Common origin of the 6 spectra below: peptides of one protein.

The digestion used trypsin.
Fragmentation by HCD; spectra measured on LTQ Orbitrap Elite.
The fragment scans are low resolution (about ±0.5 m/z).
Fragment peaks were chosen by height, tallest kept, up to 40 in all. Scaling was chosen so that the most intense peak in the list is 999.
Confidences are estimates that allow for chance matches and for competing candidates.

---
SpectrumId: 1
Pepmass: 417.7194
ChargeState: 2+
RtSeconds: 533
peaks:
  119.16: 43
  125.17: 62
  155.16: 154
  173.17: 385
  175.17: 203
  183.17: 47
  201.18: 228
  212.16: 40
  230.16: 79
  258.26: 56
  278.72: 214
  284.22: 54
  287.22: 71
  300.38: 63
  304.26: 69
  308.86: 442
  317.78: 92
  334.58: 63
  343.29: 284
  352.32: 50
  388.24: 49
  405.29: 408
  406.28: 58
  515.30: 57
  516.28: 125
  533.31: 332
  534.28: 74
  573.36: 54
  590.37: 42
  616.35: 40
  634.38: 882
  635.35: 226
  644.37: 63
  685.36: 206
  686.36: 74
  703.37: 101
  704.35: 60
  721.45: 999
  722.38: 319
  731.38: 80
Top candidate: LSTQTER [99%]
Fragment matches:
721.45  y6
634.38  y5
308.86  y5-H2O(2+)
405.29  y3
173.17  a2
533.31  y4
722.38  y6+i
201.18  b2
635.35  y5+i
175.17  y1
516.28  y4-NH3
703.37  y6-H2O
317.78  y5(2+)
534.28  y4+i
287.22  y2-NH3
304.26  y2
406.28  y3+i
515.30  y4-H2O
284.22  b3-H2O
388.24  y3-NH3
183.17  b2-H2O
616.35  y5-H2O

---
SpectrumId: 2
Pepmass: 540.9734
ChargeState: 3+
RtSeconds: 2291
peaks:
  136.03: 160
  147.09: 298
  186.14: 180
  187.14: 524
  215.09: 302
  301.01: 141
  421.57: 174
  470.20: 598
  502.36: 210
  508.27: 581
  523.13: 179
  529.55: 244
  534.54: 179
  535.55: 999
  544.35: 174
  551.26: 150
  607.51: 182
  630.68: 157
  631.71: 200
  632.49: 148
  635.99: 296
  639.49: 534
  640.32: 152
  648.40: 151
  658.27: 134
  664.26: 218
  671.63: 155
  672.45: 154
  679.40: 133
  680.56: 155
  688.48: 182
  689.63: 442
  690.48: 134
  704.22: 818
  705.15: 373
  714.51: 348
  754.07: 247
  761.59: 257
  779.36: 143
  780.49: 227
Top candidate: VNHEAIDKGINAIVK [99%]
Fragment matches:
704.22  y13(2+)
470.20  y13(3+)
508.27  y14(3+)
639.49  y6-H2O
714.51  y7
147.09  y1
635.99  y12(2+)
761.59  y14(2+)
664.26  b6
631.71  b12(2+)
688.48  b13(2+)
186.14  a2
421.57  y8(2+) or b12(3+)
544.35  y5
640.32  y6-H2O+i
551.26  b5
779.36  b7
679.40  b13-H2O(2+)

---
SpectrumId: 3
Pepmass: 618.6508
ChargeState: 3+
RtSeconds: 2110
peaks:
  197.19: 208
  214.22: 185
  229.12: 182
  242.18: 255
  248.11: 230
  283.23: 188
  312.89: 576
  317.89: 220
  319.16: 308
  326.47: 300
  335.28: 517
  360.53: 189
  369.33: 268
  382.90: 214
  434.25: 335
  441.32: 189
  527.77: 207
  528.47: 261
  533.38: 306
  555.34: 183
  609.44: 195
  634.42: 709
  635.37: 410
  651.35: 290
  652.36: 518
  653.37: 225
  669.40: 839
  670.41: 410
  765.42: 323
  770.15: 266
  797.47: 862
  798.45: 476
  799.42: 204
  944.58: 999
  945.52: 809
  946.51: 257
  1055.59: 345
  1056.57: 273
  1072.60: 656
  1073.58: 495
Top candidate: QIAQNNIQFYTVDATK [99%]
Fragment matches:
944.58  y8
797.47  y7
669.40  b6
634.42  y6
1072.60  y9
652.36  b11-H2O(2+) or b6-NH3
1073.58  y9+i
798.45  y7+i
670.41  b6+i
434.25  y4
765.42  b7-NH3
319.16  y3
533.38  y5
651.35  b6-H2O
242.18  b2
248.11  y2
317.89  y6(2+)
441.32  b4
214.22  a2
555.34  b5

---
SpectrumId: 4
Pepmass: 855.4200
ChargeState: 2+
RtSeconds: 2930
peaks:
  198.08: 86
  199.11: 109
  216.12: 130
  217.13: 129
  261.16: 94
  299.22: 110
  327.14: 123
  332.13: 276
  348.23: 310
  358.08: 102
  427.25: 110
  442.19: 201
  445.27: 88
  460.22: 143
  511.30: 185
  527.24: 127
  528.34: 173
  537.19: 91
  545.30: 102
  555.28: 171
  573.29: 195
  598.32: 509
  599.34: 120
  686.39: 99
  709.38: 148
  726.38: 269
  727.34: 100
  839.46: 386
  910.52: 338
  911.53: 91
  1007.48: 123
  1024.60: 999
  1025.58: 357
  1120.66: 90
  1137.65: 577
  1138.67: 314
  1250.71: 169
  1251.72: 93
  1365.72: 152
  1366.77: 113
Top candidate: GASEDLINALQSYSNK [99%]
Fragment matches:
1024.60  y9
1137.65  y10
598.32  y5
839.46  y7
1025.58  y9+i
910.52  y8
1138.67  y10+i
348.23  y3
726.38  y6
442.19  b5-H2O
573.29  b6
511.30  y4
555.28  b6-H2O
1250.71  y11
1365.72  y12
709.38  y6-NH3
460.22  b5
216.12  b3
327.14  b4-H2O
1007.48  y9-NH3
599.34  y5+i
1366.77  y12+i
199.11  b3-NH3
545.30  a6
727.34  y6+i
686.39  b7
261.16  y2
1251.72  y11+i
911.53  y8+i
1120.66  y10-NH3
198.08  b3-H2O

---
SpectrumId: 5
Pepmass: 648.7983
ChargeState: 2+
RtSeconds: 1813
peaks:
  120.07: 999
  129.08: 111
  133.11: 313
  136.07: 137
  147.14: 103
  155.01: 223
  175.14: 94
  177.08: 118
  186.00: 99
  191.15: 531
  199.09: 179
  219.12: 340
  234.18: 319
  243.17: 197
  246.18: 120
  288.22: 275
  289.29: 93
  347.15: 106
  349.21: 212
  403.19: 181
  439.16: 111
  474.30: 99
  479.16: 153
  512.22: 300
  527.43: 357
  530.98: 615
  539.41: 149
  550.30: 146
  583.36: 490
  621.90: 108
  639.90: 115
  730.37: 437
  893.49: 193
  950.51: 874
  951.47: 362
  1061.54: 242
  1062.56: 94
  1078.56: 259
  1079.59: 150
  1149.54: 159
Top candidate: FAQGYFAYDSK [99%]
Fragment matches:
950.51  y8
191.15  a2
583.36  y5
730.37  y6
951.47  y8+i
219.12  b2
234.18  y2
512.22  y4
1078.56  y9
1061.54  y9-NH3
349.21  y3
893.49  y7
1149.54  y10
1079.59  y9+i
550.30  b5-NH3
136.07  imm Y
639.90  precursor-H2O(2+)
129.08  y1-H2O
347.15  b3
147.14  y1
1062.56  y9-NH3+i

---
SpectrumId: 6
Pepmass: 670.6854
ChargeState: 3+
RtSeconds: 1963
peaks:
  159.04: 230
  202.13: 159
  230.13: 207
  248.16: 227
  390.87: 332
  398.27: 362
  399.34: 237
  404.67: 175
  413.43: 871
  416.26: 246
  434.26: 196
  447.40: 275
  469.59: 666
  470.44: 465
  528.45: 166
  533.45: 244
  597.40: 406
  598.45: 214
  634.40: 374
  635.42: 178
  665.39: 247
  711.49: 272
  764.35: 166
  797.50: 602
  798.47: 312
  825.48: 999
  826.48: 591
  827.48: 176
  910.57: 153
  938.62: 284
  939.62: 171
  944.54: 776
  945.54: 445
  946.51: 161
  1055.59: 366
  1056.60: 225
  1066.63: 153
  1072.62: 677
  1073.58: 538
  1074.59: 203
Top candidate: RQIAQNNIQFYTVDATK [99%]
Fragment matches:
825.48  b7
413.43  b7(2+)
944.54  y8
1072.62  y9
797.50  y7
826.48  b7+i
1073.58  y9+i
945.54  y8+i
597.40  b5
634.40  y6
398.27  b3
798.47  y7+i
938.62  b8
711.49  b6
416.26  y4-H2O
533.45  y5
248.16  y2
598.45  b5+i
230.13  y2-H2O
434.26  y4
635.42  y6+i
939.62  b8+i
1066.63  b9

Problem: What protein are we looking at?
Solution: Pyruvate:ferredoxin oxidoreductase (Ccel_1164, B8I021, Ruminiclostridium cellulolyticum).

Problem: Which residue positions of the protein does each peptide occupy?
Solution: FAQGYFAYDSK (447-457), RQIAQNNIQFYTVDATK (530-546), QIAQNNIQFYTVDATK (531-546), VNHEAIDKGINAIVK (599-613), LSTQTER (767-773), GASEDLINALQSYSNK (926-941).

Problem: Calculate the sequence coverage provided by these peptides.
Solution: 6% coverage, from 66 of 1176 residues.